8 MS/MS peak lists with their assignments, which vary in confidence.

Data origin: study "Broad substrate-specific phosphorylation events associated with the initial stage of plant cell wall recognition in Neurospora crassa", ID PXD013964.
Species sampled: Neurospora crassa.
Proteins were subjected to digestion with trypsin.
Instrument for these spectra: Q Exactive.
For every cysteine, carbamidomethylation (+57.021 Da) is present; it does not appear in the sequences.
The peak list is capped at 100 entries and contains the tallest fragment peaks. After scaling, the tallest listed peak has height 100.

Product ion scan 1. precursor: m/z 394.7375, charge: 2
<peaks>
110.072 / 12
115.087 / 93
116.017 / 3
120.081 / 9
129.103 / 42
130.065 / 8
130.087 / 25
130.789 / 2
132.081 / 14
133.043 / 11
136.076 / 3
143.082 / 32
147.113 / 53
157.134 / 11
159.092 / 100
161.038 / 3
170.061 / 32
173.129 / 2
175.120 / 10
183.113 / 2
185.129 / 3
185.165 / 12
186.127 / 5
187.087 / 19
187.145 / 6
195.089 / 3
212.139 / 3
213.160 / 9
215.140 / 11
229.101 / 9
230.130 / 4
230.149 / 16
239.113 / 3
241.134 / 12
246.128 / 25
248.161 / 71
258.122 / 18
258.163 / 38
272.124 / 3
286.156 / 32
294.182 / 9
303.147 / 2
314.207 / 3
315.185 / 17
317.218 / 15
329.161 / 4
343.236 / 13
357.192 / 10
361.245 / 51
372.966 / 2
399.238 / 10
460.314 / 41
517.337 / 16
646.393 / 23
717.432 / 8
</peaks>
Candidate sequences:
1. AAWVLTK (99%)
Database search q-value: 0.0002
Fragment ions:
159.09	immonium W
115.09	a2
248.16	y2
147.11	y1
361.25	y3
129.10	y1-18
460.31	y4
258.16	internal WV-28
286.16	internal WV
143.08	b2
130.09	y1-17
646.39	y5
258.12	internal AW
315.19	y5-17^2+
230.15	y2-18
343.24	y3-18
185.17	internal VL-28
215.14	internal LT
357.19	internal AWV
399.24	internal WVL
213.16	internal VL
717.43	y6
187.15	internal LT-28
230.13	internal AW-28
329.16	b3
314.21	internal VLT

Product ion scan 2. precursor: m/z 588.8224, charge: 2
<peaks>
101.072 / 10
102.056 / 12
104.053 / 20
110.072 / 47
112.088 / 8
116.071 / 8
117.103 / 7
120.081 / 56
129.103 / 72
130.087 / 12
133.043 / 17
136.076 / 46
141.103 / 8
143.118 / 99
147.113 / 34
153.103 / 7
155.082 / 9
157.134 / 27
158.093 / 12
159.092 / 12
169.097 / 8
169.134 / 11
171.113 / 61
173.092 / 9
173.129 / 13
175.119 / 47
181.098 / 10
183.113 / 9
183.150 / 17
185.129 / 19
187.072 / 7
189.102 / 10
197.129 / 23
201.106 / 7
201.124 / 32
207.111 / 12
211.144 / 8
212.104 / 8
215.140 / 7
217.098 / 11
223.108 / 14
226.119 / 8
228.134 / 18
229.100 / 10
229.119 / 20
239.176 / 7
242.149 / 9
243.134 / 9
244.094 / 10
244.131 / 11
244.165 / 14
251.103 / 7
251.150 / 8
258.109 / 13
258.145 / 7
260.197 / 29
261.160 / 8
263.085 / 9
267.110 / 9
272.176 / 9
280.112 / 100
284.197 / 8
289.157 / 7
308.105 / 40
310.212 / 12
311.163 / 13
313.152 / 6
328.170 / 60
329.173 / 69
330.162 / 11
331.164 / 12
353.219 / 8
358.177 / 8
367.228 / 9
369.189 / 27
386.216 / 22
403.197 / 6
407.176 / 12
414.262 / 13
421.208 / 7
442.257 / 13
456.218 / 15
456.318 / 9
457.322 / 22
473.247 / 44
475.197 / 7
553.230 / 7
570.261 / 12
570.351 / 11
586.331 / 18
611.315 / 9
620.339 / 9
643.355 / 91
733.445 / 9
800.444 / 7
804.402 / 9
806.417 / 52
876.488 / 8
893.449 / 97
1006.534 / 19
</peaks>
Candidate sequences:
1. GIISYGISPNR (99%)
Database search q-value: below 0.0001
Fragment ions:
143.12	a2
893.45	y8
643.36	y6
171.11	b2
806.42	y7
175.12	y1
136.08	immonium Y
473.25	y4
369.19	y3-17
386.22	y3
1006.53	y9
586.33	y5
456.22	y4-17
158.09	y1-17
284.20	b3
353.22	b4-18
112.09	immonium R-17
258.15	internal GIS
421.21	internal ISYG
153.10	b2-18

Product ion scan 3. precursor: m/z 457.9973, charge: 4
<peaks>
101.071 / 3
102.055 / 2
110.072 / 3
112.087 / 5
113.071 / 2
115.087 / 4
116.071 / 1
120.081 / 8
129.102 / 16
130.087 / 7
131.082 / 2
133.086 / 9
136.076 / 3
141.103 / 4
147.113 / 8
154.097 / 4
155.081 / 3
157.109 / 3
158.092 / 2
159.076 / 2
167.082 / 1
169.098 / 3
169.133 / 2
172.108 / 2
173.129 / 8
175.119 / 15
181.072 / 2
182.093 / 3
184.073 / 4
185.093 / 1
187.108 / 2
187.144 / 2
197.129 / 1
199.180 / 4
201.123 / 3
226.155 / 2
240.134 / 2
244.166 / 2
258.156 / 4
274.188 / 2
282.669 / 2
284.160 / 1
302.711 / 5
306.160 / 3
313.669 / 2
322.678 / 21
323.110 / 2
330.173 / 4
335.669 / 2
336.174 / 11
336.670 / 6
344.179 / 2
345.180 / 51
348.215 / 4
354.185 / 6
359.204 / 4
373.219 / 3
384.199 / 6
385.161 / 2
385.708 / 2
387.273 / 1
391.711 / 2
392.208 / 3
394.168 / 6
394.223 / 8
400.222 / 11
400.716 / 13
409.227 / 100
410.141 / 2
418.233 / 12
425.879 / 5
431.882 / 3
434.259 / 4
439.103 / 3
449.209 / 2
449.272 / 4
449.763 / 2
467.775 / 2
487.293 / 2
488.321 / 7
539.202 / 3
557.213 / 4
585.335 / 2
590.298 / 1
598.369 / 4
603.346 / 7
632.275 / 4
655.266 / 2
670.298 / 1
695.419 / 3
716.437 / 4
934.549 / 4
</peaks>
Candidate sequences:
1. ASIT[Phospho]VTGGKPAAPPKPTR (60%)
2. ASITVT[Phospho]GGKPAAPPKPTR (25%)
3. something unlisted (15%)
Fragment ions, assuming the first:
175.12	y1
112.09	immonium R-17
258.16	y2-18
348.22	y6^2+
598.37	y5
934.55	y9
695.42	y6
157.11	y1-18
373.22	y3
244.17	a3
158.09	y1-17
159.08	b2
131.08	a2
467.78	y9^2+

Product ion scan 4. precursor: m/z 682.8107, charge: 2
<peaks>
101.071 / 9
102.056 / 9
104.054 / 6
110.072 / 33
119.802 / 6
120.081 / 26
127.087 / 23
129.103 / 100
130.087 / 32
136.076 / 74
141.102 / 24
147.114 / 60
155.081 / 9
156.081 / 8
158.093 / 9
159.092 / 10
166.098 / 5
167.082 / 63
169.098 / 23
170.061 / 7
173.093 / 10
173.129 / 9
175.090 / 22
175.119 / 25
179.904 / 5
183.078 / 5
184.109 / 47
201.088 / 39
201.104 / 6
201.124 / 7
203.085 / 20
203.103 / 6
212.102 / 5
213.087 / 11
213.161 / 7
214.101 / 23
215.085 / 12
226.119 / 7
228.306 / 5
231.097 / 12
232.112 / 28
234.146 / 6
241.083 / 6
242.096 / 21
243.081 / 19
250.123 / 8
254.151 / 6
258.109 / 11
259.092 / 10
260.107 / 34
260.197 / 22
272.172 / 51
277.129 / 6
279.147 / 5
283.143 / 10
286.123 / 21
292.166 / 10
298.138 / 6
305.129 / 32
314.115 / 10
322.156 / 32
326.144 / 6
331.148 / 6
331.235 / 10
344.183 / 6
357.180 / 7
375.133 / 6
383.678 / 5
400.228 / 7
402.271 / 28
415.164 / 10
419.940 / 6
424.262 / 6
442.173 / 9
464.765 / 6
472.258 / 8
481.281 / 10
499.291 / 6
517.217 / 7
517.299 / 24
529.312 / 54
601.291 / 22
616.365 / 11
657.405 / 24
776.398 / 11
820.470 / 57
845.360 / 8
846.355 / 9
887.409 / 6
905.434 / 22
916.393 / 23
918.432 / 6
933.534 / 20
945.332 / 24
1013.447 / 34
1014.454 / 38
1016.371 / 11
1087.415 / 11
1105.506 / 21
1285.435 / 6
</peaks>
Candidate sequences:
1. QMAEECVDAAIK (99%)
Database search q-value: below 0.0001
Fragment ions:
129.10	y1-18
147.11	y1
260.11	b2
130.09	y1-17
232.11	a2
402.27	y4
517.30	y5
905.43	y8
260.20	y2
242.10	b2-18
243.08	b2-17
1016.37	b9-18
616.37	y6
258.11	internal DAA
1087.42	b10-18
776.40	y7
331.24	y3
314.12	b3-17
101.07	a1
102.06	immonium E
442.17	b4-18
357.18	internal VDAA
331.15	b3
104.05	immonium M
499.29	y5-18
375.13	internal CVD

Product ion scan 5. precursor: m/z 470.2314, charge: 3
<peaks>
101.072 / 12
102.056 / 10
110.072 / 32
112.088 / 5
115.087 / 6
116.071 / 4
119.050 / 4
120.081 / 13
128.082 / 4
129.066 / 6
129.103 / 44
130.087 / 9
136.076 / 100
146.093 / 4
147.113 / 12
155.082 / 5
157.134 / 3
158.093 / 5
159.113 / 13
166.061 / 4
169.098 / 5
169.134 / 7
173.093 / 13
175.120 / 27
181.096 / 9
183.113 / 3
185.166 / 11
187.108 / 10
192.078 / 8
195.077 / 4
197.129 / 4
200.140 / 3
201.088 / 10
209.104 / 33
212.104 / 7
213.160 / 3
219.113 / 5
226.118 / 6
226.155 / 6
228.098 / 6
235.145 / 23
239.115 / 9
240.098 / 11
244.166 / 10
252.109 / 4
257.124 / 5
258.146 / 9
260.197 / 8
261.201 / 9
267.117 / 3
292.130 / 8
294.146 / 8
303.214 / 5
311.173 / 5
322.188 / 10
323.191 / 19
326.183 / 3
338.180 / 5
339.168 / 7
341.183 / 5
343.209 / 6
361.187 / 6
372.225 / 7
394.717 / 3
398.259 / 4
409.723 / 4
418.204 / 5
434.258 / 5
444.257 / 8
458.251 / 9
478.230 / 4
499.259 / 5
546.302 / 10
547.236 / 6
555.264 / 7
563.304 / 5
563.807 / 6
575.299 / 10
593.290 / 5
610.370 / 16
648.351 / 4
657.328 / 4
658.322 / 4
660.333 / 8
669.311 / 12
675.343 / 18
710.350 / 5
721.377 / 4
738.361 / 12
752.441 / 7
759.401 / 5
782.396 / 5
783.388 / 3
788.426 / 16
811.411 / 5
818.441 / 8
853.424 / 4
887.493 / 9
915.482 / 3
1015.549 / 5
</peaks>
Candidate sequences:
1. NPVSSAALNGHADR (90%)
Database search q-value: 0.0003
Fragment ions:
110.07	immonium H
175.12	y1
669.31	y6
181.10	y3^2+
294.15	b3-17
555.26	y5
212.10	b2
361.19	y3
782.40	y7
311.17	b3
112.09	immonium R-17
158.09	y1-17
853.42	y8
195.08	b2-17

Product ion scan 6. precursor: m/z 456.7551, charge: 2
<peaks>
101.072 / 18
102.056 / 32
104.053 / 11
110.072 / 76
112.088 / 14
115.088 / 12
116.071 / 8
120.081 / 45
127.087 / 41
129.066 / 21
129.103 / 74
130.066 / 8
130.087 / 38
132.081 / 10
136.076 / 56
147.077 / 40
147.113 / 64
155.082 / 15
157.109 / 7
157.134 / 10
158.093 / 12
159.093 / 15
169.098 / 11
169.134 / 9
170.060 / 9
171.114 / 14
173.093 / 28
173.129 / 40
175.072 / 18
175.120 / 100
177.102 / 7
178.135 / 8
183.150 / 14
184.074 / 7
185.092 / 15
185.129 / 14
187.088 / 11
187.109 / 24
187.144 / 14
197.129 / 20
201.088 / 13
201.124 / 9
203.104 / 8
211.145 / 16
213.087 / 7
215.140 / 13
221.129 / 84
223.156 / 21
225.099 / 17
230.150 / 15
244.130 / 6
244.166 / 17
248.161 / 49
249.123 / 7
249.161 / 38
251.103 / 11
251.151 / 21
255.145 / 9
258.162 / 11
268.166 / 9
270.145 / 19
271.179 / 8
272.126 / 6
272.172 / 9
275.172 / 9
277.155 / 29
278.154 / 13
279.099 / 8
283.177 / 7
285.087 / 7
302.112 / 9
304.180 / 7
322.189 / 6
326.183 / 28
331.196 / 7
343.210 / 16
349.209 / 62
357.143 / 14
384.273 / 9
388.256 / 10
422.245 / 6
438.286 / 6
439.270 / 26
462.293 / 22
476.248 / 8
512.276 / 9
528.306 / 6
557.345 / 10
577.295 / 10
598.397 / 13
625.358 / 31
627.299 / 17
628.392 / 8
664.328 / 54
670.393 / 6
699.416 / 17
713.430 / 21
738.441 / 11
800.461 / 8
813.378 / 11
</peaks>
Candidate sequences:
1. SSLYITTK (90%)
Fragment ions:
129.10	y1-18
147.11	y1
349.21	y3
136.08	immonium Y
248.16	y2
147.08	a2
130.09	y1-17
625.36	y5
462.29	y4
270.15	b3-18
175.07	b2
230.15	y2-18
738.44	y6
304.18	y5-18^2+
331.20	y3-18

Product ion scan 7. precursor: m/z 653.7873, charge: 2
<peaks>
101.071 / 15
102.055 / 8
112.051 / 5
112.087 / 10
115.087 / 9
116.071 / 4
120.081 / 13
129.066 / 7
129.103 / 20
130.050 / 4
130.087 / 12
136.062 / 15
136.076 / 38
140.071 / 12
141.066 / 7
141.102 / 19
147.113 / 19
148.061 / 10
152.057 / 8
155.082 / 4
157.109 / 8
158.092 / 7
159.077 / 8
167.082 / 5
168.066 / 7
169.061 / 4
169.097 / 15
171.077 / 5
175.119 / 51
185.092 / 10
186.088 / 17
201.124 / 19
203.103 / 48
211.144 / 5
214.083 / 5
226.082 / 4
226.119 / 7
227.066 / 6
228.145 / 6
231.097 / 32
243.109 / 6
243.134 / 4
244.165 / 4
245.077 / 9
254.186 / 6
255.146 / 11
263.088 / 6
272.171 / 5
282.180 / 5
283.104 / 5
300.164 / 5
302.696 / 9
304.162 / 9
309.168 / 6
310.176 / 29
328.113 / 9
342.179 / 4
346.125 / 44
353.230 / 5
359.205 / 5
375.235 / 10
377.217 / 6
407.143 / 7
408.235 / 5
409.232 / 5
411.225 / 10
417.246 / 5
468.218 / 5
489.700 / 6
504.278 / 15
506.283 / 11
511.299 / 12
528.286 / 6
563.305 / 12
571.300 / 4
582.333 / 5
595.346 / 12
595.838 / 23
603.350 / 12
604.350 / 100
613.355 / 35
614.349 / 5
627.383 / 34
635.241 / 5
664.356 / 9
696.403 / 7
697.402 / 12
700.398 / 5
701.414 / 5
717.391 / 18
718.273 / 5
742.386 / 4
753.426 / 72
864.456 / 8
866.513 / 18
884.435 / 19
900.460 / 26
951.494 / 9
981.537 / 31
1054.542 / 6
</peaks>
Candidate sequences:
1. TS[Phospho]SSFNVESLR (55%)
2. TSS[Phospho]SFNVESLR (15%)
3. T[Phospho]SSSFNVESLR (10%)
4. something unlisted (20%)
Fragment ions, assuming the first:
175.12	y1
717.39	y6
504.28	y4
120.08	immonium F
603.35	y5
112.09	immonium R-17
375.24	y3
951.49	y8
864.46	y7
102.06	immonium E
157.11	y1-18
158.09	y1-17
359.21	y6^2+
171.08	b2-98

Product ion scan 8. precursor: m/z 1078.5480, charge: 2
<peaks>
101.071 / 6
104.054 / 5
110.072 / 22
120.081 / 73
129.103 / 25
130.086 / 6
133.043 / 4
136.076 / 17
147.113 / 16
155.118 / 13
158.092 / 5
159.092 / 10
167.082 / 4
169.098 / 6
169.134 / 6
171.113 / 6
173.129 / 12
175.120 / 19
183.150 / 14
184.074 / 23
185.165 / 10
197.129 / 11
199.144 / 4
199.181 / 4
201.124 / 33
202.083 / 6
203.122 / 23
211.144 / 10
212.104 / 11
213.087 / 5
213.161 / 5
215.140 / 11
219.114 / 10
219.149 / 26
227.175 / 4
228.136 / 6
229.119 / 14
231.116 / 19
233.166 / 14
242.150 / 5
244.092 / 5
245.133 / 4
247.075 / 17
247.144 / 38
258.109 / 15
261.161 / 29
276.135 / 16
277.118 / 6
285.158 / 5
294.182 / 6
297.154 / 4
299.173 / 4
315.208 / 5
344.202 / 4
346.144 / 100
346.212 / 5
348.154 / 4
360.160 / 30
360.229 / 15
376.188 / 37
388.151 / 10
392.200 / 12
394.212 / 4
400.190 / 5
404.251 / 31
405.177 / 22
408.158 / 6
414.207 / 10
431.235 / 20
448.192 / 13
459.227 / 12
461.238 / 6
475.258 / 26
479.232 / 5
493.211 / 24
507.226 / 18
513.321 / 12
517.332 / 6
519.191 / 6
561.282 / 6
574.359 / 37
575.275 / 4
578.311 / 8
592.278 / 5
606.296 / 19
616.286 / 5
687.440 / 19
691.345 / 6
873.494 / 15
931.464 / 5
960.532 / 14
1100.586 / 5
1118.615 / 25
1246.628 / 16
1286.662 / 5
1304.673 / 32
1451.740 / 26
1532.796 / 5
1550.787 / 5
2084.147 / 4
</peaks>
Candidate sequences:
1. VMDIFVFGEGTSGELGLGSLK (99%)
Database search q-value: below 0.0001
Fragment ions:
346.14	b3
120.08	immonium F
376.19	internal DIF
574.36	y6
1304.67	y14
404.25	y4
360.16	internal MDI
1451.74	y15
475.26	internal DIFV
1118.62	y12
129.10	y1-18
203.12	a2
431.24	a4
231.12	b2
687.44	y7
606.30	b5
507.23	internal MDIF
147.11	y1
873.49	y9
360.23	internal IFV
960.53	y10
459.23	b4
517.33	y5
130.09	y1-17
228.14	internal GLG
244.09	internal GEG
104.05	immonium M
1286.66	y14-18
1532.80	y16-18
1100.59	y12-18
394.21	internal FVF